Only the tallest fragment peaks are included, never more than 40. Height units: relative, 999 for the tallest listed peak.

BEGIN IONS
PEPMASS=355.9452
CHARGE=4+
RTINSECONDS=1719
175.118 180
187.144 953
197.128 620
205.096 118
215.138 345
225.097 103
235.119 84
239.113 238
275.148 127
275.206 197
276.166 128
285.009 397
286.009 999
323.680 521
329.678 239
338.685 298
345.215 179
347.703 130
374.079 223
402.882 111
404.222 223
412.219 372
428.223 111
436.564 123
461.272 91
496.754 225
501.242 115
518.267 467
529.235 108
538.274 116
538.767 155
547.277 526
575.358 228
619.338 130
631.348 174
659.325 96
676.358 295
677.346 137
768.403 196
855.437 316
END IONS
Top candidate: LTLTHSHINGATR
Estimated confidence: near certain
Elemental formula: C60H101N21O19
Theoretical neutral mass: 1419.7583 Da
Error: -4.6 ppm
Intensity explained: 52%
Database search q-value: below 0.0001
Residues whose order the peaks leave open: G10-A11
Peak assignments: y1 (175.118), a2 (187.144), b2-H2O (197.128), b2 (215.138), internal-HS (225.097), internal-TH (239.113), y2 (276.166), y11^3 (402.882), y4 (404.222), y8^2 (428.223), y12^3 (436.564), y9^2 (496.754), y5-NH3 (501.242), y5 (518.267), y10-H2O^2 (538.274), y10-NH3^2 (538.767), y10^2 (547.277), y6 (631.348), y7 (768.403), y8 (855.437)

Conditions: Source organism: Cricetulus griseus. The study asks how lowering culture temperature changes the proteome of a monoclonal antibody-producing CHO-K1 cell line. Shake-flask cultures were grown at 37 °C, and after 48 h some flasks were shifted to 31 °C while the others stayed at 37 °C. Cells were sampled for label-free LC-MS/MS proteomics. Sample details: strain: CHO-K1 (monoclonal antibody producing); material: cells; medium: SFM-II; treatment: temperature shift to 31 °C. Digested with trypsin. The mass spectrometer used was Orbitrap Eclipse, with HCD as the fragmentation method.